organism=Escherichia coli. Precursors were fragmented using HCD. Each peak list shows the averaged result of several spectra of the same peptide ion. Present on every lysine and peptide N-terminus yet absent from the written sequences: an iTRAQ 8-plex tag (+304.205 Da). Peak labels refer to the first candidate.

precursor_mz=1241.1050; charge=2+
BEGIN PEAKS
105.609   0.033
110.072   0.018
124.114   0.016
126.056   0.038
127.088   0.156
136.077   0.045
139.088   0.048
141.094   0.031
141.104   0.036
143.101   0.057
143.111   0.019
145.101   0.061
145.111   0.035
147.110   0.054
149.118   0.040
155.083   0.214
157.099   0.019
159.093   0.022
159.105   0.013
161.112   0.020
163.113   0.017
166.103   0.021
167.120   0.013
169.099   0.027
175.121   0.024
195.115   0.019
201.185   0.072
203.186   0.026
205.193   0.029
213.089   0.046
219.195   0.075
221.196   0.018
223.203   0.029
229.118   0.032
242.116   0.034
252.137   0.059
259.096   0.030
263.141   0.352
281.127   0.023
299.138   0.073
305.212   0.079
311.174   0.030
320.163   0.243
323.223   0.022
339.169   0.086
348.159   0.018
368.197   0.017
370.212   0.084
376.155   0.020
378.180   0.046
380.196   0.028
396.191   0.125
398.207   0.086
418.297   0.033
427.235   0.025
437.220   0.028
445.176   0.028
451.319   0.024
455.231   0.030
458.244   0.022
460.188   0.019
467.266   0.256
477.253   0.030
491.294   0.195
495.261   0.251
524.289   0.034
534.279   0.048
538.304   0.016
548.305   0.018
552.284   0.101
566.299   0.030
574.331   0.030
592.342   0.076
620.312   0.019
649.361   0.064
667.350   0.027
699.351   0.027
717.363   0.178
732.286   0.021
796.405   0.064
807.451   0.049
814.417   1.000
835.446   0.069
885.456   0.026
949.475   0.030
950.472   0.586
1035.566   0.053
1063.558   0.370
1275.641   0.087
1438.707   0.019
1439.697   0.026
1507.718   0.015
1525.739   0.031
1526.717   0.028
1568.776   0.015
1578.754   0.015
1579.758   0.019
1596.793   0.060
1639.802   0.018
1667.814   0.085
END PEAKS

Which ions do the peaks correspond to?
127.088 is int(PG-CO); 136.077 is Imm-Y; 141.104 is int(AP-CO); 155.083 is int(PG); 157.099 is int(GV); 159.093 is Imm-W; 167.120 is int(PP-CO); 169.099 is int(AP); 195.115 is int(PP); 213.089 is int(PD); 229.118 is int(DI); 242.116 is int(PGS); 252.137 is int(PPG); 263.141 is y2; 299.138 is int(PGSG); 305.212 is intact tag; 311.174 is int(GVGP); 320.163 is y3; 339.169 is int(PPGS); 376.155 is int(PDY); 396.191 is int(PPGSG); 398.207 is int(PGSGV); 455.231 is int(PGSGVG); 460.188 is int(TGWD); 491.294 is b1; 495.261 is int(PPGSGV); 574.331 is b2-H2O; 592.342 is b2; 620.312 is y7; 649.361 is b3; 699.351 is y8-H2O; 717.363 is y8; 796.405 is y9-H2O; 807.451 is a4; 814.417 is y9; 835.446 is b4; 885.456 is y10; 950.472 is b5; 1035.566 is a6; 1063.558 is b6; 1275.641 is b8; 1438.707 is b9; 1439.697 is b9 isotope; 1507.718 is b10-H2O; 1525.739 is b10; 1526.717 is b10 isotope; 1568.776 is a11; 1578.754 is b11-H2O; 1579.758 is b11-H2O isotope; 1596.793 is b11; 1639.802 is a12; 1667.814 is b12

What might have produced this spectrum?
WTGWDIPDYSAAPPGSGVGPF
Est. probability: 99%

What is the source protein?
Formate dehydrogenase-O major subunit (fdoG, P32176), residues 806 to 826.

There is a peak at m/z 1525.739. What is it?
m/z 1525.739 represents b10, namely the first 10 residues (WTGWDIPDYS), charge 1+.

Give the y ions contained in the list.
y2, y3, y7, y8, y9 and y10.